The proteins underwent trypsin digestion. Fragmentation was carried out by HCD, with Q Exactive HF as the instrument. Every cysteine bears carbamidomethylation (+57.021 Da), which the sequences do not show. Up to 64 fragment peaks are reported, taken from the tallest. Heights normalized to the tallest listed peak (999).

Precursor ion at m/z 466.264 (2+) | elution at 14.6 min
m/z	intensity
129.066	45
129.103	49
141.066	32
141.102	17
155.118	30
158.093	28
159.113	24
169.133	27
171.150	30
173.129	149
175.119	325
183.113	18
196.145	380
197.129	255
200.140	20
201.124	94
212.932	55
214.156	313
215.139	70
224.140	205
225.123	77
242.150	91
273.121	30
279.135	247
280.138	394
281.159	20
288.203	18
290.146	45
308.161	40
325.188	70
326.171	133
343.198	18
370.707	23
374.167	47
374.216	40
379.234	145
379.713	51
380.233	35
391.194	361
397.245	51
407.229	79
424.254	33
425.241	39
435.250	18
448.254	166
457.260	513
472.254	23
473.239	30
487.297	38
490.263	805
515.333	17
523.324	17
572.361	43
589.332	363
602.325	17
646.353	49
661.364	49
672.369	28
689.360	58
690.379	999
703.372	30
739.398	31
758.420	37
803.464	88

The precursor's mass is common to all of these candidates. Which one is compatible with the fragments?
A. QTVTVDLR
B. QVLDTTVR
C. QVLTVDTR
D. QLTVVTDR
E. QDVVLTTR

D = QLTVVTDR.

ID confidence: almost certain, 99%
Assignments: 158.093 y1-NH3 | 173.129 internal TV-CO | 175.119 y1 | 183.113 internal TV-H2O | 197.129 internal LT-H2O | 201.124 internal TV | 214.156 a2 | 215.139 internal LT | 224.140 b2-H2O | 225.123 b2-NH3 | 242.150 b2 | 273.121 y2-NH3 | 290.146 y2 | 325.188 b3-H2O | 326.171 b3-NH3 | 343.198 b3 | 374.167 y3-NH3 | 391.194 y3 | 424.254 b4-H2O | 425.241 b4-NH3 | 457.260 precursor-H2O 2+ | 472.254 y4-H2O | 473.239 y4-NH3 | 490.263 y4 | 523.324 b5-H2O | 589.332 y5 | 672.369 y6-H2O | 690.379 y6 | 739.398 b7-H2O | 803.464 y7